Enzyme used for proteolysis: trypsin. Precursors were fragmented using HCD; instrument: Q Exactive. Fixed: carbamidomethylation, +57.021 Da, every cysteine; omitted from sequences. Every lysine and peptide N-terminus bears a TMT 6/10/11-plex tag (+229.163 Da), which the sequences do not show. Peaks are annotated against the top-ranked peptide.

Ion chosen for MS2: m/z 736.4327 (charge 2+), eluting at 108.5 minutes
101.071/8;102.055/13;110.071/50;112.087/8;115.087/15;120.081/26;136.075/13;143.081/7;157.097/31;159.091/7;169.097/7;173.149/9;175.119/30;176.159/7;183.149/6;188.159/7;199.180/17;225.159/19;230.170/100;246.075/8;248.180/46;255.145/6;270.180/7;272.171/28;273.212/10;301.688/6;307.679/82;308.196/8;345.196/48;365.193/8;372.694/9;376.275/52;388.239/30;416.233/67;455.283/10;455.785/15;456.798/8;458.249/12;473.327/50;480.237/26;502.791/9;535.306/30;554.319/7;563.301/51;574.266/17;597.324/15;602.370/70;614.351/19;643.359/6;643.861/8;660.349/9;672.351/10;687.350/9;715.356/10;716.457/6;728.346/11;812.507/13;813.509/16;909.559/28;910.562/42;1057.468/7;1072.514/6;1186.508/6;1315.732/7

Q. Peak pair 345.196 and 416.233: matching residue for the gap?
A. The peaks are 71.037 apart, matching alanine (A) with residue mass 71.037.

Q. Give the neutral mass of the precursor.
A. Result 1470.851 Da; calc: (m/z − 1.00728) × 2.

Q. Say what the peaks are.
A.
* 102.055 = Imm-E
* 120.081 = Imm-F
* 230.170 = whole tag
* 308.196 = int. PPL
* 345.196 = b1
* 376.275 = y1
* 388.239 = a2
* 416.233 = b2
* 455.283 = y6(2+)
* 535.306 = a3
* 563.301 = b3
* 602.370 = y3
* 660.349 = b4
* 812.507 = y5
* 909.559 = y6

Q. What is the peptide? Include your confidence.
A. DAFPPLPEK (0.99)

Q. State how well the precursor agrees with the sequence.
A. Computed m/z 736.4317, giving +1.4 ppm error.